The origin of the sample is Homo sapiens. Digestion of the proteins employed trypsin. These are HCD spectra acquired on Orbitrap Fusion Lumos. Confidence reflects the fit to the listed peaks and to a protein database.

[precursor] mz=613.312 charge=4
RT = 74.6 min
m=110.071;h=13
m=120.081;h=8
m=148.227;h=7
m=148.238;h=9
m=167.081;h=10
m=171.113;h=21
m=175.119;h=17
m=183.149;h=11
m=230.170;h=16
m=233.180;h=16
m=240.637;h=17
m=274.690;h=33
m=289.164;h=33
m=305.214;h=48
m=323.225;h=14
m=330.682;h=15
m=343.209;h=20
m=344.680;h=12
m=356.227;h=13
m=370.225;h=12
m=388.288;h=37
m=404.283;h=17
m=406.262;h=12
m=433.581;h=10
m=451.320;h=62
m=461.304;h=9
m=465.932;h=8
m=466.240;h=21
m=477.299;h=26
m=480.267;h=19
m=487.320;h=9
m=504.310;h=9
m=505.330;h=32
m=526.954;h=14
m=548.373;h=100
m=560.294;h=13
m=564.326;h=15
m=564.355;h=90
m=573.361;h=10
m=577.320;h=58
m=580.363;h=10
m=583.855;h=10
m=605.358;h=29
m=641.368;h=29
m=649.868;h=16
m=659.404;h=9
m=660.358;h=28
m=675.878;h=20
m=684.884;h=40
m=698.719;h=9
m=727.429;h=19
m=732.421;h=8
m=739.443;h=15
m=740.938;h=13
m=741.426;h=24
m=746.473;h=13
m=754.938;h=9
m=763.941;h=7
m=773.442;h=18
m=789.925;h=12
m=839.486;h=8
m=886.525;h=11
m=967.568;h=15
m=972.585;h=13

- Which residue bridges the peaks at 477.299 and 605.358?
  Taking the difference yields 128.059, in agreement with glutamine (Q), residue mass 128.059.

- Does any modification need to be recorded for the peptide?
  Yes - a TMTpro tag on the N-terminus, a TMTpro tag on K5, phosphorylation on T10 and phosphorylation on S14.

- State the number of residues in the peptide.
  Residue count: 15.

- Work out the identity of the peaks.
  175.119 [y1 +R], 406.262 [b1 +[+304.2071]-T], 477.299 [b2 +A], 605.358 [b3 +Q], 583.855 [b5++ +EK[+304.2071]], 641.368 [b6++ +D], 684.884 [b7++ +S], 741.426 [b8++ +L], 343.209 [y3-H3PO4], 480.267 [y4-H3PO4], 240.637 [y4-H3PO4++], 577.320 [y5-H3PO4], 289.164 [y5-H3PO4++], 675.878 [b7-H2O++], 732.421 [b8-H2O++], 839.486 [b10-H3PO4++], 110.071 [imm. H], 305.214 [whole tag]

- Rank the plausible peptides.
  [+304.2071]-TAQEK[+304.2071]DSLIT[+79.9663]PHVS[+79.9663]R
Assignment confidence: probable, 85%
Alternatives: [+304.2071]-TAQEK[+304.2071]DS[+79.9663]LITPHVS[+79.9663]R [unlikely, 15%]
Too few site-determining ions to place the modification firmly.

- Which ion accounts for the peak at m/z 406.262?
  For m/z 406.262, the assignment is b1: the first residue (T), charge 1+.